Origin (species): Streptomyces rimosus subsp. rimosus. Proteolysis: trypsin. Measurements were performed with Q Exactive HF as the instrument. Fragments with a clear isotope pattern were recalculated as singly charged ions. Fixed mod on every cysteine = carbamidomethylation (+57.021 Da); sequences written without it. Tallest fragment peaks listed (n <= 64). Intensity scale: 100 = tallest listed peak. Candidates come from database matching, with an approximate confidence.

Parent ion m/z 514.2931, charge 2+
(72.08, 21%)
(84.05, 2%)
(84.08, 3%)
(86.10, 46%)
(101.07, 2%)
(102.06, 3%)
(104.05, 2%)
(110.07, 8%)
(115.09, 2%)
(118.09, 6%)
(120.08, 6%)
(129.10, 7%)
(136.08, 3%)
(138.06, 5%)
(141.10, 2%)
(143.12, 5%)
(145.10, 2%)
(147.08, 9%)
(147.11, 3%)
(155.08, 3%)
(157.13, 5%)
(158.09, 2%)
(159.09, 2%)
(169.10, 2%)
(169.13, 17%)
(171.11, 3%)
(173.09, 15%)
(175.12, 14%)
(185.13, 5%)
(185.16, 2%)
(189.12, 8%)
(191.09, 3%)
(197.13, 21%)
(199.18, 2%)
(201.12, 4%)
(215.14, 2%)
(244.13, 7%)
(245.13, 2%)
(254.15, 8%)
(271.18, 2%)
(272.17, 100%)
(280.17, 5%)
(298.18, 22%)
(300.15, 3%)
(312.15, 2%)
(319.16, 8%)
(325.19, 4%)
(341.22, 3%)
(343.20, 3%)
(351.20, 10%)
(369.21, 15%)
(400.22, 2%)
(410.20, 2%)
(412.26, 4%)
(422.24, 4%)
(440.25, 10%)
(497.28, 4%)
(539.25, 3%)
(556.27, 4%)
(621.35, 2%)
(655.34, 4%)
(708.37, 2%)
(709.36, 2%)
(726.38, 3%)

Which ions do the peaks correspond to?
y1 (118.09); y2 (189.12); b6 (556.27); b7 (655.34); b8 (726.38); y2-18 (171.11); b5-17 (410.20); b6-17 (539.25); b8-18 (708.37); b8-17 (709.36); a1 (101.07); a2 (158.09); AEV internal (300.15); Imm-V (72.08); Imm-E-18 (84.05); Imm-L/I (86.10); Imm-E (102.06)

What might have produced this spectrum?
{"QGGLAEVAIAV": 0.99}